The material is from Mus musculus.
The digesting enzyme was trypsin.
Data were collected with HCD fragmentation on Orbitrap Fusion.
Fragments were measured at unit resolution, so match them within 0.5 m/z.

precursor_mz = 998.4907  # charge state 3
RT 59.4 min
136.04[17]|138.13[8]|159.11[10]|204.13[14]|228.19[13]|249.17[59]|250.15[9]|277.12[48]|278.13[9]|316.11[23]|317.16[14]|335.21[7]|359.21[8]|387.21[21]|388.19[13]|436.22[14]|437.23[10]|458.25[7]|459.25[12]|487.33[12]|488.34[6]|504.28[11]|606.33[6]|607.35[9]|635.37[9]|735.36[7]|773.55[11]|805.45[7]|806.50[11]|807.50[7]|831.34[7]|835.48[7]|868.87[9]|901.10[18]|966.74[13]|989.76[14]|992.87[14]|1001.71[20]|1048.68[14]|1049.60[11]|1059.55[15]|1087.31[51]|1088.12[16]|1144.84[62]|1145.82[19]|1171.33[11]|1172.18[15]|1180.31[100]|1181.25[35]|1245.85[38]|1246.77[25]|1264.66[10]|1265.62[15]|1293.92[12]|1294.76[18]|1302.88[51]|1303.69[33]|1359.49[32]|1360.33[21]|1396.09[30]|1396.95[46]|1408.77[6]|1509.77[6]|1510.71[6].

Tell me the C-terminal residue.
K, that is, lysine.

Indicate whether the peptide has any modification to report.
Nope.

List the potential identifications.
* YIINMADGNGNTALHYSVSHSNFQIVK (0.99)

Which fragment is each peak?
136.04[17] immonium Y|138.13[8] ?|159.11[10] ?|204.13[14] ?|228.19[13] y2-H2O|249.17[59] a2|250.15[9] ?|277.12[48] b2|278.13[9] ?|316.11[23] ?|317.16[14] ?|335.21[7] ?|359.21[8] y3|387.21[21] ?|388.19[13] ?|436.22[14] ?|437.23[10] ?|458.25[7] ?|459.25[12] ?|487.33[12] y4|488.34[6] ?|504.28[11] b4|606.33[6] ?|607.35[9] a5|635.37[9] b5|735.36[7] ?|773.55[11] y13^2|805.45[7] ?|806.50[11] ?|807.50[7] ?|831.34[7] ?|835.48[7] y7|868.87[9] y24^3|901.10[18] ?|966.74[13] ?|989.76[14] ?|992.87[14] ?|1001.71[20] y18^2|1048.68[14] ?|1049.60[11] ?|1059.55[15] y9|1087.31[51] y20^2|1088.12[16] ?|1144.84[62] y21^2|1145.82[19] ?|1171.33[11] ?|1172.18[15] ?|1180.31[100] y22^2|1181.25[35] ?|1245.85[38] y23^2 or y11|1246.77[25] ?|1264.66[10] b12|1265.62[15] ?|1293.92[12] ?|1294.76[18] ?|1302.88[51] y24^2|1303.69[33] ?|1359.49[32] y25^2|1360.33[21] ?|1396.09[30] ?|1396.95[46] ?|1408.77[6] y12|1509.77[6] ?|1510.71[6] ?.

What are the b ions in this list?
b2, b4, b5 and b12.

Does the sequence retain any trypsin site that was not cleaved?
Zero missed sites.

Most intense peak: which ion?
Ion: y22^2. m/z: 1180.31. Corresponds to the last 22 residues (ADGNGNTALHYSVSHSNFQIVK), charge 2+.